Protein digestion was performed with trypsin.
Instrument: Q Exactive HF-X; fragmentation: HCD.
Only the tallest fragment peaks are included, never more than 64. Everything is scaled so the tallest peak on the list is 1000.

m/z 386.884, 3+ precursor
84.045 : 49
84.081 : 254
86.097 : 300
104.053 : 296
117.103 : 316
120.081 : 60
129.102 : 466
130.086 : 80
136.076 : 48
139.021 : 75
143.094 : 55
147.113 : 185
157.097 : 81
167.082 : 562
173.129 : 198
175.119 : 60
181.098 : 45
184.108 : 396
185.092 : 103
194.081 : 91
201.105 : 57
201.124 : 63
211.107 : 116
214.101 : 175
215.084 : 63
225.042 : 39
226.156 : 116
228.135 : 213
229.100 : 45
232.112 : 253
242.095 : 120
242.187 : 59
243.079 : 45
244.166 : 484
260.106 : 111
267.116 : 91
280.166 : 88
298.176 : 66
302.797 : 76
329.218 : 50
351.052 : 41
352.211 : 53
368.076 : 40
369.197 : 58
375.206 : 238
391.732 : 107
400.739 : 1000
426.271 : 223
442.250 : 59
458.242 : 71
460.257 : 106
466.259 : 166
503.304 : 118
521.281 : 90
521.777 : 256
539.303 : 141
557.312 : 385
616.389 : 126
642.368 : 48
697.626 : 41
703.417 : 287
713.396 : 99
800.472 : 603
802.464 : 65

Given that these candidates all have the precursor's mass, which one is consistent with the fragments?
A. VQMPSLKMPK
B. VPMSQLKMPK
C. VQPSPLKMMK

A fits best. Match counts for b and y ions: 12 for A, 6 for B and 3 for C.

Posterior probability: 99%
Ion assignments:
- 147.113: y1
- 244.166: y2
- 375.206: y3
- 503.304: y4
- 616.389: y5
- 703.417: y6
- 352.211: y6^2
- 800.472: y7
- 400.739: y7^2
- 466.259: y8^2
- 228.135: b2
- 458.242: b8^2
- 129.102: y1-H2O
- 130.086: y1-NH3
- 226.156: y2-H2O
- 391.732: y7-H2O^2
- 521.281: y9-H2O^2
- 521.777: y9-NH3^2
- 211.107: b2-NH3
- 157.097: int. PS-CO
- 167.082: int. PS-H2O
- 173.129: int. SL-CO
- 185.092: int. PS
- 201.105: int. MP-CO
- 201.124: int. SL
- 229.100: int. MP
- 232.112: int. QM-CO
- 242.187: int. LK
- 260.106: int. QM
- 280.166: int. PSL-H2O
- 298.176: int. PSL
- 329.218: int. SLK
- 426.271: int. PSLK
- 460.257: int. SLKM
- 557.312: int. PSLKM
- 84.045: Q-NH3 immonium
- 84.081: K-NH3 immonium
- 86.097: L/I immonium
- 104.053: M immonium